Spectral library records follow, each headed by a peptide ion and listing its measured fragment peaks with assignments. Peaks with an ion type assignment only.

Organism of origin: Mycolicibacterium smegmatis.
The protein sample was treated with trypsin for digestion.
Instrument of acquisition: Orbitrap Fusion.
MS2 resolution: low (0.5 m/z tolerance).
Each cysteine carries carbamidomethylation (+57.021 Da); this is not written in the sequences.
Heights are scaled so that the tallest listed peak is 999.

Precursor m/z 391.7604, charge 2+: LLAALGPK
129.2 237 y1-H2O
147.1 167 y1
199.2 999 a2
226.2 210 y2-H2O
227.2 260 b2
244.2 811 y2
283.2 135 y3-H2O
301.2 965 y3
414.3 345 y4
415.3 88 y4 isotope
485.3 324 y5
556.4 986 y6
557.3 264 y6 isotope
669.4 320 y7
670.3 146 y7 isotope
Match confidence: confident

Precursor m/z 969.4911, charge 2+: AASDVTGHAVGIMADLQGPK
129.1 382 y1-H2O
143.1 217 b2
147.1 239 y1
226.2 171 y2-H2O
244.2 534 y2
301.2 983 y3
327.1 265 b4-H2O
345.2 485 b4
411.3 222 y4-H2O
412.3 351 y4-NH3
416.2 201 a5
429.2 360 y4
542.4 653 y5
543.4 178 y5 isotope
602.3 195 b7
640.4 174 y6-NH3
657.3 235 y6
711.4 587 a8 or y7-NH3
721.4 185 b8-H2O
728.5 222 y7
739.3 656 b8
748.0 307 y15 2+
782.5 328 a9
797.5 197 y16 2+
810.4 617 b9
859.4 514 y8
860.4 190 y8 isotope
898.5 253 y18 2+
909.6 500 b10
960.6 246 p-H2O 2+
966.4 188 b11
1029.6 999 y10
1030.6 378 y10 isotope
1079.5 170 b12
1128.7 959 y11
1129.7 268 y11 isotope
1199.7 875 y12
1200.7 237 y12 isotope
1336.7 236 y13
1393.7 284 y14
Match confidence: confident